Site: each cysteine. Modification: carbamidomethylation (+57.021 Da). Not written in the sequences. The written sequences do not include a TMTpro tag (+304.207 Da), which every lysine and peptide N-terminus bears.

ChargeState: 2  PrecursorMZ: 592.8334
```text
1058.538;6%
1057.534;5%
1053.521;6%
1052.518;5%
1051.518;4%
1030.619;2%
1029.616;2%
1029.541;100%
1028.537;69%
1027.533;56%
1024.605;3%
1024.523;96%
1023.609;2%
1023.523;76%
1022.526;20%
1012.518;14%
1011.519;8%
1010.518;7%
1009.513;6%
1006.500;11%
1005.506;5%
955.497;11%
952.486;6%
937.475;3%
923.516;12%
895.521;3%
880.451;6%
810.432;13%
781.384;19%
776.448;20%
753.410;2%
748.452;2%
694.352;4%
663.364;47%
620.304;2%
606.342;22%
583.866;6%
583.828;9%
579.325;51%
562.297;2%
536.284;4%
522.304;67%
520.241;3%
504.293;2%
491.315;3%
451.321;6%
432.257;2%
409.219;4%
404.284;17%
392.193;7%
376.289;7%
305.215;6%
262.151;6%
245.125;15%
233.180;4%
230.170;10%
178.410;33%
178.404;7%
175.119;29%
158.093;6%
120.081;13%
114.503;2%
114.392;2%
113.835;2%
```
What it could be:
#1 VSGDIFSR, 70%
#2 VSDFGLSR, 25%
The evidence is split between these peptides.
Observed mass: 1183.652 Da
Peaks accounted for (best match): {"522.304": "y4", "663.364": "b4", "175.119": "y1", "776.448": "b5", "781.384": "y7", "404.284": "b1", "245.125": "y2-NH3", "120.081": "imm F", "923.516": "b6", "583.828": "parent-H2O++", "392.193": "y3-NH3", "376.289": "a1", "158.093": "y1-NH3", "262.151": "y2", "305.215": "whole tag", "409.219": "y3", "694.352": "y6", "895.521": "a6", "491.315": "b2", "620.304": "y5-NH3", "748.452": "a5", "504.293": "y4-H2O"}

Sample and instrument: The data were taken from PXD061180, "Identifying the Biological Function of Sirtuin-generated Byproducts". Organism: Homo sapiens. Conditions of this sample: strain: HCT116; material: cell lysate; extract: soluble fraction after 48-58 °C heat gradient; multiplexed treatments: water control, O-acetyl-ADP-ribose, ADP-ribose, nicotinamide, NAD, AMP (1 mM each). Enzyme used for proteolysis: trypsin. Measured on Orbitrap Fusion Lumos (HCD).